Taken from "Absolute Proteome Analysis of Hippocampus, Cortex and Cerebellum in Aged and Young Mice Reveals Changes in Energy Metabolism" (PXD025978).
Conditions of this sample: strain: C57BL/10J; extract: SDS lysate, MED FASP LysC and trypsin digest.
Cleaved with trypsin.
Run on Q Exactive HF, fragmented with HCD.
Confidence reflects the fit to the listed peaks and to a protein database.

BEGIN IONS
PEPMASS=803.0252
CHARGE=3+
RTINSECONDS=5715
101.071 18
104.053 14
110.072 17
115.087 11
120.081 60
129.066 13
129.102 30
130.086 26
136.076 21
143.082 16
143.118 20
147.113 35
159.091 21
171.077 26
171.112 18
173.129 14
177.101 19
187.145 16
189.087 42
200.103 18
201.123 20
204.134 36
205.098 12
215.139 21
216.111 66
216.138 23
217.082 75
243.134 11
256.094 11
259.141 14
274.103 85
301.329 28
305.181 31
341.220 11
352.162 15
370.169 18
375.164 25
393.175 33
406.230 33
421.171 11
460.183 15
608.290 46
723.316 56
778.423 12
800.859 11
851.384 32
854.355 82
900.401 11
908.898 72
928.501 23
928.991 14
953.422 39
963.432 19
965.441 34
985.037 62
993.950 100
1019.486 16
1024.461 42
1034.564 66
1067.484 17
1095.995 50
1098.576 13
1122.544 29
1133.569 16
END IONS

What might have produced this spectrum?
TDGFGIDTCRSMVAVMDSDTTGK, probability 0.99

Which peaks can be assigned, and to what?
M immonium (104.053), F immonium (120.081), y1-H2O (129.102), y1-NH3 (130.086), GI-CO internal (143.118), y1 (147.113), GI internal (171.112), GF-CO internal (177.101), a2 (189.087), y2 (204.134), GF internal (205.098), b2 (217.082), b3-H2O (256.094), b3 (274.103), y3 (305.181), a4 (393.175), y4 (406.230), b4 (421.171), b5-H2O (460.183), y6 (608.290), y7 (723.316), y15(2+) (800.859), y16(2+) (851.384), y8 (854.355), y17(2+) (908.898), y9 (953.422), y18(2+) (965.441), y19(2+) (993.950), y10 (1024.461), y20(2+) (1067.484), y21(2+) (1095.995)

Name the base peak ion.
m/z 993.950 is assigned as y19(2+), that is, the last 19 residues (GIDTCRSMVAVMDSDTTGK), charge 2+.

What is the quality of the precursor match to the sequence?
The calculated m/z comes out at 803.0240, for an error of +1.5 ppm.

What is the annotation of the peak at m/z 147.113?
Peak m/z 147.113 -> y1: the last residue (K), charge 1+.